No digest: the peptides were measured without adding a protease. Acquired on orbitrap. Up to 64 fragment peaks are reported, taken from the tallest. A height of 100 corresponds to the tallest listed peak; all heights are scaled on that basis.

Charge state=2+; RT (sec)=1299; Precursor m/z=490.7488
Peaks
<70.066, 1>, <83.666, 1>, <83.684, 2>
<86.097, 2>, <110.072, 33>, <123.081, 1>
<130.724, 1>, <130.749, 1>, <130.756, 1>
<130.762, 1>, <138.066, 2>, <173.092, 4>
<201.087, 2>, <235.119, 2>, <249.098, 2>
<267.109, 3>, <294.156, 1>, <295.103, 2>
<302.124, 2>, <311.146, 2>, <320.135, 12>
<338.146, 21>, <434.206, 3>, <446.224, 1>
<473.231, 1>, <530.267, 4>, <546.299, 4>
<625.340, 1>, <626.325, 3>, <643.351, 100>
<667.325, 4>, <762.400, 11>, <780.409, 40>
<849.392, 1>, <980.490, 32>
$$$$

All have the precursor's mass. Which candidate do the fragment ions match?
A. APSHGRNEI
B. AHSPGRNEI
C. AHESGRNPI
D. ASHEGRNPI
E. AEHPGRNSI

E

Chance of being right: 99%
Annotation: 546.299 is y5; 643.351 is y6; 780.409 is y7; 201.087 is b2; 338.146 is b3; 849.392 is b8; 625.340 is y6-H2O; 626.325 is y6-NH3; 762.400 is y7-H2O; 446.224 is y8-H2O(2+); 320.135 is b3-H2O; 173.092 is a2; 980.490 is precursor; 235.119 is int. HP; 249.098 is int. EH-H2O; 267.109 is int. EH; 70.066 is immonium P; 86.097 is immonium L/I; 110.072 is immonium H